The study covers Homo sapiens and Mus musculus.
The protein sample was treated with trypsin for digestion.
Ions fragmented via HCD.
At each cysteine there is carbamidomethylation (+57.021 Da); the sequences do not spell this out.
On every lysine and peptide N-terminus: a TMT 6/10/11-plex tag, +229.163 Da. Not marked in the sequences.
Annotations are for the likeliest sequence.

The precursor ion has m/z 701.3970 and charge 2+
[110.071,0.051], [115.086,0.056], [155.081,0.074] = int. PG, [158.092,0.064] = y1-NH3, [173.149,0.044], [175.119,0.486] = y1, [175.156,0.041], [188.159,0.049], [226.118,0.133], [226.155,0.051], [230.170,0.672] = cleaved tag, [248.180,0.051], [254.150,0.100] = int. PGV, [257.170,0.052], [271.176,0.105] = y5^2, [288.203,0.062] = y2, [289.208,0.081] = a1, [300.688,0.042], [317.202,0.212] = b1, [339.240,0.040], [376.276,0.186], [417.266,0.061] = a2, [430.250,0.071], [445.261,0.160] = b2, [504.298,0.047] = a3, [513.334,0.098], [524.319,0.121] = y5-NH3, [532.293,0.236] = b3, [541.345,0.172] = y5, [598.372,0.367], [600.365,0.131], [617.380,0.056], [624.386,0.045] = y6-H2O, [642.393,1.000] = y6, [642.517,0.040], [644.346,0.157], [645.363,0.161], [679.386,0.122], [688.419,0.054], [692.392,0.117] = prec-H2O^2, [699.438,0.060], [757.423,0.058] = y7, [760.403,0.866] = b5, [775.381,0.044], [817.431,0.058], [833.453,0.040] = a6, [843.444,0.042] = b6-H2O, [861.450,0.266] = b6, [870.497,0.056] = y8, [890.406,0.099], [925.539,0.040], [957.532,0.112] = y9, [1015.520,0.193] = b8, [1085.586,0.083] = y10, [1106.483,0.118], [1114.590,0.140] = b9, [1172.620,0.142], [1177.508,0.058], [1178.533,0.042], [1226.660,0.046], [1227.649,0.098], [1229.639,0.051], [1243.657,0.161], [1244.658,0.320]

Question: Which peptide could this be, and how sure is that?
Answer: SQSIDTPGVIR (confidence 99%)

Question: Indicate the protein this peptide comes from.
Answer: Paired amphipathic helix protein Sin3b (SIN3B, O75182, Homo sapiens), residues 74 to 84 (other genes whose proteins hold it: 1).

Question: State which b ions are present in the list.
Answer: b1, b2, b3, b5, b6, b8 and b9.

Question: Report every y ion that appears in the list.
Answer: y1, y2, y5, y6, y7, y8, y9 and y10.